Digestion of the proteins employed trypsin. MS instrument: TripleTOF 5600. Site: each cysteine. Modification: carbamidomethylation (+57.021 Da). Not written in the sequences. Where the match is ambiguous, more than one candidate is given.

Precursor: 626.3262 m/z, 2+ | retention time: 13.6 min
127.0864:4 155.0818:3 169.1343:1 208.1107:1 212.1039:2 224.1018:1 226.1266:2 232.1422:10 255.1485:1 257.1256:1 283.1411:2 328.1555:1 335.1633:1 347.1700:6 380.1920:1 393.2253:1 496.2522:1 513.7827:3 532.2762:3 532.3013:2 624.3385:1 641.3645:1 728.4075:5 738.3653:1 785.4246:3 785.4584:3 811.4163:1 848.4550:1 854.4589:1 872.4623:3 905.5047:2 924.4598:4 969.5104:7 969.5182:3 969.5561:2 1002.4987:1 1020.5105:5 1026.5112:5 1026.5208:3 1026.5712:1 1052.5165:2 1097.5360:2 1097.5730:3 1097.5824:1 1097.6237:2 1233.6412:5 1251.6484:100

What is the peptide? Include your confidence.
GPAGPSGPVGKDGR, 99%

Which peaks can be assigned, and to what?
- y2, 232.1422
- y3, 347.1700
- y5, 532.2762
- y7, 728.4075
- y8, 785.4246
- y9, 872.4623
- y10, 969.5104
- y11, 1026.5208
- y12, 1097.5730
- b2, 155.0818
- b4, 283.1411
- b5, 380.1920
- b12, 1020.5105
- y9-H2O, 854.4589
- b3-H2O, 208.1107
- b12-H2O, 1002.4987
- a2, 127.0864
- precursor, 1251.6484

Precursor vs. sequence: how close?
That is an error of +0.9 ppm, since the calculated m/z is 626.3257.

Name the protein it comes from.
Collagen alpha-2(I) chain (Col1a2, Q01149), residues 1060 to 1073.

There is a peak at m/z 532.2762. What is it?
At m/z 532.2762: y5, corresponding to the last 5 residues (GKDGR), charge 1+.